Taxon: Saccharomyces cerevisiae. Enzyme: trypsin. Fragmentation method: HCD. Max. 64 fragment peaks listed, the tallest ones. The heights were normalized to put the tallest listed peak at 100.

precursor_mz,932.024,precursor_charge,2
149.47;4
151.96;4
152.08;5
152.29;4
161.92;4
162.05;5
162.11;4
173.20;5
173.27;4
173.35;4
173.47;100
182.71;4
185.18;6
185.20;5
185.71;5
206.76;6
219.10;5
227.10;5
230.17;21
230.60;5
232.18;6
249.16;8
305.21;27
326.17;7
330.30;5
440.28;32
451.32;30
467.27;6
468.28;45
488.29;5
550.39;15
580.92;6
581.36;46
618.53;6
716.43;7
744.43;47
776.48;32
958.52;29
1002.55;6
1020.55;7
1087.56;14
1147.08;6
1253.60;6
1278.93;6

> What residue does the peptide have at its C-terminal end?
Lysine, i.e. K.

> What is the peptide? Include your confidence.
* (+304.21)-YLYVDEPEVK(+304.21) - almost certain, 99%

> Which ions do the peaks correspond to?
227.10 → int. EP
305.21 → whole tag
326.17 → int. PEV
440.28 → a1
451.32 → y1
468.28 → b1
550.39 → y2
581.36 → b2
716.43 → a3
744.43 → b3
776.48 → y4
958.52 → b5
1002.55 → y6-18
1020.55 → y6
1087.56 → b6

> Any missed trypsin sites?
None were missed.

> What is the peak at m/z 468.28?
m/z 468.28 represents b1, namely the first residue (Y), charge 1+.

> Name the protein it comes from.
26S proteasome regulatory subunit RPN1 (RPN1, P38764), residues 439 to 448.